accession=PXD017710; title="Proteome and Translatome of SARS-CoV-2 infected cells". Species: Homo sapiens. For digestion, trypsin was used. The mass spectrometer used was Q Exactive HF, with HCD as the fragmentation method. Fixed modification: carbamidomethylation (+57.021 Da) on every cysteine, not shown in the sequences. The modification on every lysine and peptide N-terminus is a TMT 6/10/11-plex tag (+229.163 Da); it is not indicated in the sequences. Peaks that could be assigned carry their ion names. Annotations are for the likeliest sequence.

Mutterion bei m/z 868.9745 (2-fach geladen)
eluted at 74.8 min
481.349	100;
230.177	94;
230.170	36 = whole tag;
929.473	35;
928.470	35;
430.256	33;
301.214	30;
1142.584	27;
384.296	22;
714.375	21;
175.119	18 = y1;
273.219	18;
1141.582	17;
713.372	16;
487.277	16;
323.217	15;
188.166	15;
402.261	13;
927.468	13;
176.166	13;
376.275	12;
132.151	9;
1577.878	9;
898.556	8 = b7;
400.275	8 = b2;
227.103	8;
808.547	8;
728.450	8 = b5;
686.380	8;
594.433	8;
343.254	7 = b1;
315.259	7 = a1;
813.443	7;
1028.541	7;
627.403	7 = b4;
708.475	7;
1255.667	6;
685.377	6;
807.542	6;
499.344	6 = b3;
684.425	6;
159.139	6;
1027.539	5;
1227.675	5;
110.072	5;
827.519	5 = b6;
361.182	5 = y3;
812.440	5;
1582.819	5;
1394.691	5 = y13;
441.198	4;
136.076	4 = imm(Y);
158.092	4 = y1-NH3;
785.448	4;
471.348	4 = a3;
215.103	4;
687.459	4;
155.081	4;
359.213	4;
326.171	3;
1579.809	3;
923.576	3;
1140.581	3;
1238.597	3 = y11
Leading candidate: LGVQTVAVYSEADR 0.90
Modifications: only the fixed ones | Monoisotopic mass: 1735.9308 Da | Share of listed intensity explained: 16% | Source protein: Methylcrotonoyl-CoA carboxylase subunit alpha, mitochondrial (MCCC1, Q96RQ3) | Location: 71-84 | Species: Homo sapiens | Neutral mass: 1735.934 Da | Order not fixed by the main ion series: V8-E11, A12-D13